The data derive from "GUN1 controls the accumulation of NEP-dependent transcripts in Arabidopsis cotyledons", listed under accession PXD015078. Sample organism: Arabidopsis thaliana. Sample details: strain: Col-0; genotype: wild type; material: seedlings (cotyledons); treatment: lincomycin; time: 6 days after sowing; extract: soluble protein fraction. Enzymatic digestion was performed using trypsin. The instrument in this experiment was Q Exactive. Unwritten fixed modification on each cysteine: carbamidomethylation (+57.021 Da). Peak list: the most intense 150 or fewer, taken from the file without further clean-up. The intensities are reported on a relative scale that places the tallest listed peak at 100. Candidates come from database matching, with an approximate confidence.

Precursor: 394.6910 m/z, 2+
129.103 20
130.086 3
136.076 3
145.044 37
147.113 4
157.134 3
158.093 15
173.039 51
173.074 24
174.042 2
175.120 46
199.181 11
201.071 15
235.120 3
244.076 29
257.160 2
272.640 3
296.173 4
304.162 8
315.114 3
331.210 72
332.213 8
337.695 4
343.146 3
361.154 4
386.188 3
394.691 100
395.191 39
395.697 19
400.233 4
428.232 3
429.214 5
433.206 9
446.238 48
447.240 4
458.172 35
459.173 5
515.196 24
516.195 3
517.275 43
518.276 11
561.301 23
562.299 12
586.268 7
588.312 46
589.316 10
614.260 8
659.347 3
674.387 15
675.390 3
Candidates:
1) M(+15.99)AAAN(-17.03)GVR (prob. 85%)
Calculated monoisotopic mass: 787.3647 Da | Mass error: +3.5 ppm | Intensity explained: 45% | Backbone bonds with an ion: 4 of 7 | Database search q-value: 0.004 | Precursor neutral mass: 787.367 Da | Stretches of unproven order: M1-A4
Explained peaks: 394.691 -> parent(2+), 331.210 -> y3, 175.120 -> y1, 395.191 -> parent(2+) iso1, 458.172 -> b5, 515.196 -> b6, 158.093 -> y1-NH3, 201.071 -> b2-H2O, 332.213 -> y3 iso1, 614.260 -> b7, 586.268 -> a7, 459.173 -> b5 iso1, 361.154 -> b4, 343.146 -> b4-H2O, 516.195 -> b6 iso1, 428.232 -> y4, 257.160 -> y2-NH3